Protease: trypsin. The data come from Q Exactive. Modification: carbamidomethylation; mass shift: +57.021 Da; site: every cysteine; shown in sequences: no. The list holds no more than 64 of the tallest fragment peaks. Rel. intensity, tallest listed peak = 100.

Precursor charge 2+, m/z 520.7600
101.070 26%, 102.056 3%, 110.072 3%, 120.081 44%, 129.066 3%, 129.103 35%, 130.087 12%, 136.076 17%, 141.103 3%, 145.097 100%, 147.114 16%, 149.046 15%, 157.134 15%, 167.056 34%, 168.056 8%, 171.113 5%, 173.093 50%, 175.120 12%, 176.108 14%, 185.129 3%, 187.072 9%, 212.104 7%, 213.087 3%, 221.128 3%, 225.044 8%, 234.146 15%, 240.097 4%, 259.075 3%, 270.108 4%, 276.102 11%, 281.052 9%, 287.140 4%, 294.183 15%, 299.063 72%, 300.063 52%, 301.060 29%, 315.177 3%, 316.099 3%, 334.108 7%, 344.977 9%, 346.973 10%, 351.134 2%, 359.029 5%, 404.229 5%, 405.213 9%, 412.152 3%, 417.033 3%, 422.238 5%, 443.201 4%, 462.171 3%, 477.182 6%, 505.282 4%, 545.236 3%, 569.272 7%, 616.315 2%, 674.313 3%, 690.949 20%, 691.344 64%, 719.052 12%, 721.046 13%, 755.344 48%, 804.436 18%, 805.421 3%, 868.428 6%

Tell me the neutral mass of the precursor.
In daltons, 1039.505, from (m/z − 1.00728) × 2.

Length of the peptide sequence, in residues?
The peptide has 9 residues.

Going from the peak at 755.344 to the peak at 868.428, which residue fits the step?
Observed 113.084, residue mass 113.084, matched to leucine or isoleucine (L/I).

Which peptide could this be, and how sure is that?
TAIGEM(+15.99)QFK (0.99)

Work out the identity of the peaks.
101.070 imm. Q; 102.056 imm. E; 120.081 imm. F; 129.103 y1-H2O; 130.087 y1-NH3; 145.097 a2; 147.114 y1; 173.093 b2; 294.183 y2; 316.099 int GEM(+15.99)-H2O; 334.108 int GEM(+15.99); 404.229 y3-H2O; 405.213 y3-NH3; 422.238 y3; 462.171 int GEM(+15.99)Q; 505.282 y4-CH4SO; 569.272 y4; 691.344 y6-CH4SO; 755.344 y6; 868.428 y7

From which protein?
Putative 2-oxoacid-flavodoxin fused oxidoreductase:conserved protein 4Fe-4S cluster binding protein (ydbK, A0A0B7GX55, Treponema phagedenis), residues 347 to 355 (other genes whose proteins hold it: 1).

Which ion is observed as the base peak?
The peak at m/z 145.097 is the ion a2, which here means the first 2 residues (TA), charge 1+, minus CO.

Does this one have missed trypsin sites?
No, none.